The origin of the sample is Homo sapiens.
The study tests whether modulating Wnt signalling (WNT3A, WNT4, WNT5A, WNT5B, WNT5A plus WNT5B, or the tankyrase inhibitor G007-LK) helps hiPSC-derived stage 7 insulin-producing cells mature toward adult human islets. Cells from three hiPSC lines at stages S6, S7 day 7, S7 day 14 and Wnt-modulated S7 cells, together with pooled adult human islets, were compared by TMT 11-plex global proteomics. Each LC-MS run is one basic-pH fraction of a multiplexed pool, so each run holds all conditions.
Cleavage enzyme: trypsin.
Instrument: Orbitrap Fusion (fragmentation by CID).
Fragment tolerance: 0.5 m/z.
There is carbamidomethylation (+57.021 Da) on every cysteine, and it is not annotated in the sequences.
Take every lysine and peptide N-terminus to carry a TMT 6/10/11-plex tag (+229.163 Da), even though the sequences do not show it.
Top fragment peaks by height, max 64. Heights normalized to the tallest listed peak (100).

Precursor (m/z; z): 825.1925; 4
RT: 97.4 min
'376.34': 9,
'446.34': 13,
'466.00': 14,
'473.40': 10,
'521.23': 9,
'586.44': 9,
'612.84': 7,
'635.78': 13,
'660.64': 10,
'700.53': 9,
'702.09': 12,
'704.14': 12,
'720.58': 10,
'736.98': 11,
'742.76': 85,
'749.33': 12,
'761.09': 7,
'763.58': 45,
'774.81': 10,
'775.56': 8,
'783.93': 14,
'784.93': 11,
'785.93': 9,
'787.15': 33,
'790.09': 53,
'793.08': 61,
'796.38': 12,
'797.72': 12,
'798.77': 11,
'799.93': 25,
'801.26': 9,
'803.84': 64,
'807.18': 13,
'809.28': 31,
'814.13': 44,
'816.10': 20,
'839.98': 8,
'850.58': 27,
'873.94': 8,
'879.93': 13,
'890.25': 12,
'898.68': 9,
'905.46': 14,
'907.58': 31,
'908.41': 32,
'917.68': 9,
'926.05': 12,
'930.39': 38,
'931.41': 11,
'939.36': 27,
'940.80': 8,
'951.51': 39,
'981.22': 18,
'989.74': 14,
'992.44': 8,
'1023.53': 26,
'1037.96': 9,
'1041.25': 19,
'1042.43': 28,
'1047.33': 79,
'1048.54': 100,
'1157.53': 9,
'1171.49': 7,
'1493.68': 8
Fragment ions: y_11 2+ at 742.76, y_17 3+ at 803.84, b_10 2+ at 793.08, y_21 3+ at 951.51, b_17 3+ at 787.15, b_12 2+ at 908.41, y_6 at 939.36, b_11 2+ at 850.58, y_12 2+ at 799.93, b_2 at 446.34, y_16 3+ at 749.33, y_1 at 376.34, b_14 2+ at 1037.96, y_2-H2O at 521.23, y_9 2+ at 612.84
Proposed sequence: TDTLTEYSSKDDFIAGRPTTTYK
Probability: 0.99
Mods: only the fixed ones; Molecular formula: C138[13C]12H236N31[15N]3O48; Precursor error: +0.7 ppm; Bonds covered: 9 of 22; Measured neutral mass: 3296.741 Da